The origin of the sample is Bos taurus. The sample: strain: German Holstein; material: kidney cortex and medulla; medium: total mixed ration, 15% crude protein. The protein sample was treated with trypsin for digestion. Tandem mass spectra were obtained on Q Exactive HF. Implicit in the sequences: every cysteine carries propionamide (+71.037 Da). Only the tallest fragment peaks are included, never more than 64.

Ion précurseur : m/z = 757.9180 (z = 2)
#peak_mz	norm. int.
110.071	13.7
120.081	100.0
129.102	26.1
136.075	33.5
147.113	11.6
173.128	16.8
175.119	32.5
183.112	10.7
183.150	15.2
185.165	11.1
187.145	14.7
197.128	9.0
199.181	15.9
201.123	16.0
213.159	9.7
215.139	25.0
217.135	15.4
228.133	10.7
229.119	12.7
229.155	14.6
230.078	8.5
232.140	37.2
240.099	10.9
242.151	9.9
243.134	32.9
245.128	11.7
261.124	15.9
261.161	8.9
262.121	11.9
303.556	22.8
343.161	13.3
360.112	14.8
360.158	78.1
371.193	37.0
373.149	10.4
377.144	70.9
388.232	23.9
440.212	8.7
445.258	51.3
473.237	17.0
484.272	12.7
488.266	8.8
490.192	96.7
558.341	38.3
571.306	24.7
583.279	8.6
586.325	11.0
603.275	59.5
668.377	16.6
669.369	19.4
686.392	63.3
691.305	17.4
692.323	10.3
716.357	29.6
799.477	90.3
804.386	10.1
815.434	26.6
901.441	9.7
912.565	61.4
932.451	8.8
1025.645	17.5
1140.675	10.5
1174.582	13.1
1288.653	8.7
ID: [Acetyl]-AFNDLLLQLGGVGR
Match confidence: highly likely
Also possible: [Acetyl]-AFNDILLQLGGVGR, less likely
The sequence fits with Ile and with Leu.
Elemental formula: C68H111N19O20; Monoisotopic mass: 1513.8253 Da; Mass error: -2.5 ppm; Bond coverage: 11 of 13; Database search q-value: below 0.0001; Residues the ladder does not order: A1-F2, G11-V12
Fragment ions under the best match:
mz,ion
120.081,imm(F)
175.119,y1
201.123,internal-DL-CO
228.133,internal-LGG
229.119,internal-DL
230.078,internal-ND
232.140,y2
242.151,internal-LQ
261.124,b2
262.121,internal-FN
343.161,internal-NDL
377.144,internal-FND
388.232,y4
445.258,y5
490.192,b4
558.341,y6
603.275,b5
669.369,y7-NH3
686.392,y7
716.357,b6
799.477,y8
912.565,y9
1025.645,y10
1140.675,y11